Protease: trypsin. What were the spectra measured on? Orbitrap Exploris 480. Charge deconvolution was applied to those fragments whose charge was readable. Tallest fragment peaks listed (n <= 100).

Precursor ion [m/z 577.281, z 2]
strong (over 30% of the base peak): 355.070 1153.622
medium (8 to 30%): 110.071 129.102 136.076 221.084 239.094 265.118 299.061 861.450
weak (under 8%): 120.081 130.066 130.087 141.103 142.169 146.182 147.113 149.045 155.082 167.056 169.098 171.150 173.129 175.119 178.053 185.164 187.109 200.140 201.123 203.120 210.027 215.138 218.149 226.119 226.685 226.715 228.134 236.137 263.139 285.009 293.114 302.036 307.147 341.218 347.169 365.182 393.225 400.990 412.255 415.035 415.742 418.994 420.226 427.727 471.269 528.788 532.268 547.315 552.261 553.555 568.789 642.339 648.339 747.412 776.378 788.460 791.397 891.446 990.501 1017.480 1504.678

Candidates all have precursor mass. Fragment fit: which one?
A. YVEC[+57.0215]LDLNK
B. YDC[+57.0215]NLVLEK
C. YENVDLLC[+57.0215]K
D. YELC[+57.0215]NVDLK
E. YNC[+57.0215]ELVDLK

It is C, YENVDLLC[+57.0215]K. Number of matched b and y ions: 3 for A, 2 for B, 8 for C, 4 for D and 2 for E.

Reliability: near certain, 99%
Fragment ions: 129.102 -> y_1-H2O, 130.087 -> y_1-NH3, 136.076 -> immonium Y, 147.113 -> y_1, 265.118 -> a_2, 293.114 -> b_2, 307.147 -> y_2, 420.226 -> y_3, 648.339 -> y_5, 747.412 -> y_6, 861.450 -> y_7, 990.501 -> y_8